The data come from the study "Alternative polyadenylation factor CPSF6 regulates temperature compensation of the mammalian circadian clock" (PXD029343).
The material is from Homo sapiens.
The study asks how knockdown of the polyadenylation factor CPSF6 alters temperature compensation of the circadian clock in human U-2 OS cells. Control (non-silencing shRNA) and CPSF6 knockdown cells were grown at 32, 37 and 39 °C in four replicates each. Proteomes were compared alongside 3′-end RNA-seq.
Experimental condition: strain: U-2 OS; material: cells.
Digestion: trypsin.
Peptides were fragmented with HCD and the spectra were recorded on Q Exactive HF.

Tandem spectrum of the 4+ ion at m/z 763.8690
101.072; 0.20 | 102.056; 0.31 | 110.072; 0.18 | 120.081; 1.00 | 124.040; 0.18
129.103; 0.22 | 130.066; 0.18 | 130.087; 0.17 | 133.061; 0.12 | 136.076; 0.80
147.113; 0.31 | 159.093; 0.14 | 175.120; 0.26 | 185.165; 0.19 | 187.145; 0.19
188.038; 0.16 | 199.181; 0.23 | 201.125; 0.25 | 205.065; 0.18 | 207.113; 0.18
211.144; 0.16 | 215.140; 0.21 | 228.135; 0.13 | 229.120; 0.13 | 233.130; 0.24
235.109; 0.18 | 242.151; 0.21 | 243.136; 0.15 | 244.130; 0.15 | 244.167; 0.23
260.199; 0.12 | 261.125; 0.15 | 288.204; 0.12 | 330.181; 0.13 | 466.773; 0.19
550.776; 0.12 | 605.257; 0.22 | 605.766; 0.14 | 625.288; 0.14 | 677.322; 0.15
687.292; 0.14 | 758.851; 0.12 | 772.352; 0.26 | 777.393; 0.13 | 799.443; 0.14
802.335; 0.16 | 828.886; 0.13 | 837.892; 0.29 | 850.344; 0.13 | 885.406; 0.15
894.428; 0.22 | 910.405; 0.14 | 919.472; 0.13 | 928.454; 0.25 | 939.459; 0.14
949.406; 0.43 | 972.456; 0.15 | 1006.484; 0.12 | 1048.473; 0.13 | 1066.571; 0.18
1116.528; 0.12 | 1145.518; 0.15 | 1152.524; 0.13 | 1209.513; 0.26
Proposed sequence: FFM[Oxidation]PAWNLEIIGTYAQTEM[Oxidation]GHGTHLR (prob. 0.90)
Precursor mass error: +3.2 ppm
Bonds covered: 8 of 25
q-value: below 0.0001
Neutral mass: 3051.447 Da
Annotated peaks:
  101.072 imm Q
  102.056 imm E
  110.072 imm H
  120.081 imm F
  136.076 imm Y
  159.093 imm W
  175.120 y1
  288.204 y2
  677.322 y12++
  758.851 y13++
  828.886 y15-H2O++
  837.892 y15++
  894.428 y16++
  910.405 b7
  1006.484 y18-H2O++
  1152.524 b9